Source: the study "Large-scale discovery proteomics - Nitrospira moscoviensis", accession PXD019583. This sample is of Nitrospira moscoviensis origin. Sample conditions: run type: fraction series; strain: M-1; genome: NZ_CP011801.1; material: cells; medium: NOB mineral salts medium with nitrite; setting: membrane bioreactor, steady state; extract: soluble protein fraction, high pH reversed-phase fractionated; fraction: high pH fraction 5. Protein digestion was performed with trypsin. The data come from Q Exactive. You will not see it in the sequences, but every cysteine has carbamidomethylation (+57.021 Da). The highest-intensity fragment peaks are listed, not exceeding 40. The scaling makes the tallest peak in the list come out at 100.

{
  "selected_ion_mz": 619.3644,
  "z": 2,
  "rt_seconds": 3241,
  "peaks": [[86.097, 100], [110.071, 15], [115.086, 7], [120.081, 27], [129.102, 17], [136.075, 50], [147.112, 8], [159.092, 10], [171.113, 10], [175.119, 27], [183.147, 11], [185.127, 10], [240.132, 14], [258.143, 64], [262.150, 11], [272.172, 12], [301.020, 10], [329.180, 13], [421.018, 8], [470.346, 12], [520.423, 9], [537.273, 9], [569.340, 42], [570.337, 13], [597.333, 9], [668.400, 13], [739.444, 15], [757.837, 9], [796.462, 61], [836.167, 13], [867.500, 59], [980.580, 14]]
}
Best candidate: SGLLAGAVPVTPR
P(correct): 99%
Modifications: none | Calculated monoisotopic mass: 1236.7190 Da | Bond coverage: 8 of 12 | Source protein: Precorrin-2 C(20)-methyltransferase (cobI, A0A0K2GAM2) | Species: Nitrospira moscoviensis | Observed mass: 1236.714 Da | Order not shown by the fragments: S1-L3, P9-T11
Annotated peaks:
imm(L/I) 86.097
b3 258.143
y8 796.462
y9 867.500
y5 569.340
y1 175.119
y7 739.444
y10 980.580
b3-H2O 240.132
y6 668.400
y2 272.172
int(GL) 171.113
int(LA) 185.127